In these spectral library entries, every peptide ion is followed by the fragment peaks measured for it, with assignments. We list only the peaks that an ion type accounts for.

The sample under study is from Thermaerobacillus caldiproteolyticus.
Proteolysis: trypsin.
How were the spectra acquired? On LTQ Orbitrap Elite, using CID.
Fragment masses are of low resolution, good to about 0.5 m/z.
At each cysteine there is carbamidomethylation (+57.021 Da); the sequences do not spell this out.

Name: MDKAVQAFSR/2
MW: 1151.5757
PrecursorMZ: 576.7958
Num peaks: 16
375.14 13 b3
409.18 16 y3
428.20 20 b4-H2O
446.18 35 b4
447.18 11 b4+i
453.97 100 y8^2
480.27 30 y4
481.23 12 y4+i
511.55 34 y9^2
545.32 39 b5
608.34 77 y5
609.33 29 y5+i
707.41 87 y6
708.39 41 y6+i
778.46 98 y7
779.45 40 y7+i
Est. probability: 99%

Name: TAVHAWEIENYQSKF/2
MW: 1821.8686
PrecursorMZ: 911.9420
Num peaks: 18
480.13 45 b5
509.19 31 y4
666.25 37 b6
765.31 37 b13^2
776.36 81 y12^2
795.31 50 b7
796.31 29 b7+i
880.39 32 a8
902.75 88 parent-H2O^2
1037.51 50 b9
1151.61 28 b10
1157.54 41 y9
1314.58 45 b11
1343.58 100 y10
1344.75 58 y10+i
1414.68 65 y11
1442.63 48 b12
1443.67 31 b12+i
Est. probability: 99%

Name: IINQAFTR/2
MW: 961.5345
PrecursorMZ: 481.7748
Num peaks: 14
175.15 11 y1
199.10 33 a2
227.11 29 b2
276.24 8 y2
368.72 15 y6^2
423.21 16 y3
472.61 97 parent-H2O^2
494.30 12 y4
540.37 8 b5
622.28 9 y5
687.43 9 b6
719.36 7 y6-NH3
736.37 100 y6
737.36 25 y6+i
Est. probability: 99%

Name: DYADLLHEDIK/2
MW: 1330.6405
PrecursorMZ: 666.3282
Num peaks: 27
251.07 16 a2
260.17 40 y2
279.06 9 b2
350.16 8 b3
465.12 10 b4
504.29 11 y4
578.26 13 b5
609.12 18 y10^2
641.41 36 y5
642.35 10 y5+i
657.28 35 parent-H2O^2
691.36 8 b6
754.45 26 y6
755.60 8 y6+i
828.50 9 b7
867.50 20 y7
868.52 9 y7+i
957.48 13 b8
958.51 7 b8+i
982.61 19 y8
983.61 8 y8+i
1053.61 18 y9
1054.61 9 y9+i
1072.53 100 b9
1073.52 36 b9+i
1185.67 15 b10
1186.65 9 b10+i
Est. probability: 99%

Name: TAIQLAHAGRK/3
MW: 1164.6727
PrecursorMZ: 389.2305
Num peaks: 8
145.04 7 a2
147.19 3 y1
173.04 10 b2
331.99 6 y9^3
376.82 3 y7^2
440.96 16 y8^2
497.51 100 y9^2
533.07 9 y10^2
Est. probability: 99%